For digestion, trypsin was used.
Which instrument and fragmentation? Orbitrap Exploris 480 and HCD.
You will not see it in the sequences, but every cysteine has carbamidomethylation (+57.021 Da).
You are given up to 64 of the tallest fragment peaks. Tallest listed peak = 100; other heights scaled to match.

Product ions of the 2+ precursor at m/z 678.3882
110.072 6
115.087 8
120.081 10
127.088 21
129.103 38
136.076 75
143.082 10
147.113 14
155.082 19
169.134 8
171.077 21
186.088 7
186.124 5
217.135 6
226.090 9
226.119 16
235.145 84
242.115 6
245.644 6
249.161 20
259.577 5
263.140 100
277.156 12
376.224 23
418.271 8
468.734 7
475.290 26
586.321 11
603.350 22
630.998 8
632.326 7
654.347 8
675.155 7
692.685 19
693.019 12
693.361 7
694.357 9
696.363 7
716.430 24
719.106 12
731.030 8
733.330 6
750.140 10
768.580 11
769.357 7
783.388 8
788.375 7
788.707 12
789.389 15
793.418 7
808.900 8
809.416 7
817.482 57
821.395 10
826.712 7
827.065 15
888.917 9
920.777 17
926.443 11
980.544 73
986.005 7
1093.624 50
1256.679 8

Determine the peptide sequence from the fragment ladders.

Precursor m/z 678.3882 at 2+ works out to 1354.762 Da neutral mass.

The y-ion series, read from the C-terminus, with a start of 19.018 (water plus a proton):
y1 147.113: +128.095 = K
y ion 418.271: +271.158 = a gap, left open
y ion 475.290: +57.019 = G
y ion 603.350: +128.060 = Q
y ion 716.430: +113.080 = L/I
y ion 817.482: +101.052 = T
y ion 980.544: +163.062 = Y
y ion 1093.624: +113.080 = L/I
y ion 1256.679: +163.055 = Y
How far from the last y ion to MH+? 99.09 = V

The b-ion series, read from the N-terminus, with a start of 1.007 (one proton):
b2 263.140: +262.133 = a gap consistent with V + Y
b3 376.224: +113.084 = L/I

Putting the steps together: VYLYTLQG<gap 271.158>K. This is not a full sequence. Each L may be isoleucine.

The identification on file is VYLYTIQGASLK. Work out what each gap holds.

Gap 271.158 -> ASL (271.153)
Total: 1354.750 Da calculated, 1354.762 Da from the precursor.

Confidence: confident
Annotated peaks:
mz,ion
129.103,y1-H2O
136.076,Y immonium
147.113,y1
186.088,int QG
235.145,a2
249.161,int YL-CO
263.140,b2
277.156,int YL
376.224,b3
418.271,y4
475.290,y5
586.321,y6-NH3
603.350,y6
716.430,y7
817.482,y8
980.544,y9
1093.624,y10
1256.679,y11